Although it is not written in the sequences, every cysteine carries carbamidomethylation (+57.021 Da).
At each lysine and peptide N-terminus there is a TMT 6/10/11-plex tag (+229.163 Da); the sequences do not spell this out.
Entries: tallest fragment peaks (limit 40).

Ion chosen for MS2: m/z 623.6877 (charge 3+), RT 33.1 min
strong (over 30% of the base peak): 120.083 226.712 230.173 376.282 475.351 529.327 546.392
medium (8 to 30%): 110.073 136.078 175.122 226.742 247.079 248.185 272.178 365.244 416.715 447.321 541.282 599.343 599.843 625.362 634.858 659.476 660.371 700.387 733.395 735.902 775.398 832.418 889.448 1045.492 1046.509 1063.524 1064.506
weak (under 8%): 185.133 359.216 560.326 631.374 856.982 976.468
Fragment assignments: y(1) 376.28, y(2) 475.35, y(3) 546.39, y(4) 659.48, b(1) 359.22, b(3) 529.33, b(4) 660.37, b(5) 775.40, b(6) 832.42, b(7) 889.45, b(8) 976.47, b(9) 1063.52, b(9)-H2O 1045.49, int LA 185.13, int MD 247.08, imm(F) 120.08, tag ion 230.17, b(9)-H2O iso1 1046.51
Interpretation: EAVMDGGSSFLAVK, very high
Modified residues: only the fixed ones
Intensity explained: 66%
Bonds covered: 12 of 13
From protein: Glycosyltransferase (AXX17_At2g25770, A0A178VWE8)
Protein positions: 455-468
Taxon: Arabidopsis thaliana
Measured neutral mass: 1868.041 Da

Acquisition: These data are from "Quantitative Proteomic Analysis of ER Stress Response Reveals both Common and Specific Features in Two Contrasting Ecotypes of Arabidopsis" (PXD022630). The origin of the sample is Arabidopsis thaliana. Conditions of this sample: material: whole seedlings. Digestion enzyme: trypsin. How were the spectra acquired? On Q Exactive, using HCD.